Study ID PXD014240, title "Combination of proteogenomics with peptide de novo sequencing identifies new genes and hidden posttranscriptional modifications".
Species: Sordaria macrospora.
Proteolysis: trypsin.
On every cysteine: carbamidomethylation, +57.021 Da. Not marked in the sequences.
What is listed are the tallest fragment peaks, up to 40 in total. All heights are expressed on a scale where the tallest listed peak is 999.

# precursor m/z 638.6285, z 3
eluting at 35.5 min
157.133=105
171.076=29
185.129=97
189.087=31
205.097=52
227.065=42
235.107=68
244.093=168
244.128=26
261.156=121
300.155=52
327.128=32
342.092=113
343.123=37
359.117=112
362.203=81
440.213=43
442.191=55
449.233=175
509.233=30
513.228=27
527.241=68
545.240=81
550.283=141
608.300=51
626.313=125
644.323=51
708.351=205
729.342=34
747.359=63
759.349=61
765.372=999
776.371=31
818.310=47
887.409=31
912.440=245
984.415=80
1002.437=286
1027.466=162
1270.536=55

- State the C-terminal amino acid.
  Lysine [K].

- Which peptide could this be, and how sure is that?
  LADGTSVDQDFGASTSTNK (99%)

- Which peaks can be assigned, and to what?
  a(2) 157.133 | internal TS-H2O 171.076 | b(2) 185.129 | internal TS 189.087 | internal FG 205.097 | internal DQ 244.093 | y(2)-NH3 244.128 | y(2) 261.156 | b(3) 300.155 | internal DQD 359.117 | y(3) 362.203 | b(5)-H2O 440.213 | y(4) 449.233 | b(6)-H2O 527.241 | y(5) 550.283 | b(7)-H2O 626.313 | b(7) 644.323 | y(7) 708.351 | y(8)-H2O 747.359 | b(8) 759.349 | y(8) 765.372 | b(9) 887.409 | y(9) 912.440 | b(10)-H2O 984.415 | b(10) 1002.437 | y(10) 1027.466

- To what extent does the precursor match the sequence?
  The calculated m/z comes out at 638.6290, for an error of -0.7 ppm.

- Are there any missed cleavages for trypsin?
  Missed sites: 0.

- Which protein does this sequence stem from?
  Nucleoporin NUP82 (SMACR_05282, A0A8S8ZLS3), residues 232 to 250.